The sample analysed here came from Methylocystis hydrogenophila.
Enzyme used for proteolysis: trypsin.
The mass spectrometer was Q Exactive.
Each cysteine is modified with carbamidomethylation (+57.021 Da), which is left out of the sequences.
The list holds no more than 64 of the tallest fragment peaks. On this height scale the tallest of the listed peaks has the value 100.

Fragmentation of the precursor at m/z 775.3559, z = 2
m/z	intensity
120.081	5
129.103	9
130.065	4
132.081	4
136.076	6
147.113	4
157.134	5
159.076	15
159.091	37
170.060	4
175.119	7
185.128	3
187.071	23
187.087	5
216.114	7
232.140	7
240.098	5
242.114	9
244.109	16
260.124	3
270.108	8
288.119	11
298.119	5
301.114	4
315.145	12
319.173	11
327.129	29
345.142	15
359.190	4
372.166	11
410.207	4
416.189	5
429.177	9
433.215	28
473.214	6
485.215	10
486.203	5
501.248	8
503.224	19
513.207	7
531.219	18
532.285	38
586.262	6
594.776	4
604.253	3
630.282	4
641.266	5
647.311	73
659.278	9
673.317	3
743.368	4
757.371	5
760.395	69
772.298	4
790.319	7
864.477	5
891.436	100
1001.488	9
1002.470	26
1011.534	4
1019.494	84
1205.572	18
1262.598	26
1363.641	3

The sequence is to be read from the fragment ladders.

The 2+ precursor ion, m/z 775.3559, has neutral mass 1548.697 Da.

In the y series, reading runs from the C-terminus and begins at water plus a proton (19.018):
y1 175.119: +156.101 = R
y2 232.140: +57.021 = G
y3 319.173: +87.033 = S
y4 433.215: +114.042 = N
y5 532.285: +99.070 = V
y6 647.311: +115.026 = D
y7 760.395: +113.084 = L/I
y8 891.436: +131.041 = M
y9 1019.494: +128.058 = Q
y10 1205.572: +186.078 = W
y11 1262.598: +57.026 = G
y12 1363.641: +101.043 = T
Last y -> MH+ (whole peptide): 186.06 = possibly W, or A + D, or E + G (order not shown)

b ladder, starting at 1.007 for a proton, read from the N-terminus:
b? 187.071: +186.064 = possibly W, or A + D, or E + G (order not shown)
b? 288.119: +101.048 = T
b? 345.142: +57.023 = G
b? 531.219: +186.077 = W
b? 659.278: +128.059 = Q
b? 790.319: +131.041 = M

Putting the steps together: (186.064 Da)TGWQMLDVNSGR. This is not a full sequence. L stands for leucine or isoleucine, which have the same mass.

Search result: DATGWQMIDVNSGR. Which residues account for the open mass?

186.064 = DA (calculated 186.064)
The whole peptide comes to 1548.699 Da, against 1548.697 measured.

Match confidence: confident, 99%
Fragment matches:
159.076  a2
159.091  Imm-W
175.119  y1
187.071  b2
216.114  internal-GW-CO
232.140  y2
244.109  internal-GW
260.124  a3
270.108  b3-H2O
288.119  b3
315.145  internal-WQ
319.173  y3
327.129  b4-H2O
345.142  b4
372.166  internal-GWQ
416.189  y4-NH3
433.215  y4
473.214  internal-TGWQ
501.248  y9-H2O++
503.224  a5
513.207  b5-H2O
531.219  b5
532.285  y5
594.776  y10-NH3++
630.282  y6-NH3
641.266  b6-H2O
647.311  y6
659.278  b6
673.317  y12-H2O++
743.368  y7-NH3
760.395  y7
790.319  b7
891.436  y8
1001.488  y9-H2O
1002.470  y9-NH3
1019.494  y9
1205.572  y10
1262.598  y11
1363.641  y12